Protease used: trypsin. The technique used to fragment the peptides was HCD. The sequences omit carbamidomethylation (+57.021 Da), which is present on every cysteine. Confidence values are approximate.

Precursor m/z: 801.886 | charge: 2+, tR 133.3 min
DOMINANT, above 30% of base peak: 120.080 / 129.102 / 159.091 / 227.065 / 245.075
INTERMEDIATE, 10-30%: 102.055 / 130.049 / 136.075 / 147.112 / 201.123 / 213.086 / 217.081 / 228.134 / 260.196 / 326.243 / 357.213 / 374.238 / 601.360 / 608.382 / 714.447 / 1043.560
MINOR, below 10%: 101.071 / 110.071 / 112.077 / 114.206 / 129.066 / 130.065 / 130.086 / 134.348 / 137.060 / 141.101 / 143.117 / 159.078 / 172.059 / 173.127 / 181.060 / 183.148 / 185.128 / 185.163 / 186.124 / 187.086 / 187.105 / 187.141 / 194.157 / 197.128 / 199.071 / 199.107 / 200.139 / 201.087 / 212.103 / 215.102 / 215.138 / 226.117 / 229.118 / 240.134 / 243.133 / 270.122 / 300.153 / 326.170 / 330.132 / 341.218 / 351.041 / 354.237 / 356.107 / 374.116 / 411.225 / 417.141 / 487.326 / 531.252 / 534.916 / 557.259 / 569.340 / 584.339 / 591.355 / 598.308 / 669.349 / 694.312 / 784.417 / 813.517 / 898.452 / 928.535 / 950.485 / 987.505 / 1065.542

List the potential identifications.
{"EDEWDDVININLK": 0.99}

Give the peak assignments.
147.112 (y1), 260.196 (y2), 374.238 (y3), 487.326 (y4), 601.360 (y5), 714.447 (y6), 813.517 (y7), 928.535 (y8), 1043.560 (y9), 245.075 (b2), 374.116 (b3), 129.102 (y1-H2O), 130.086 (y1-NH3), 357.213 (y3-NH3), 584.339 (y5-NH3), 227.065 (b2-H2O), 356.107 (b3-H2O), 102.055 (a1), 217.081 (a2), 341.218 (internal INI), 417.141 (internal WDD), 159.091 (imm. W)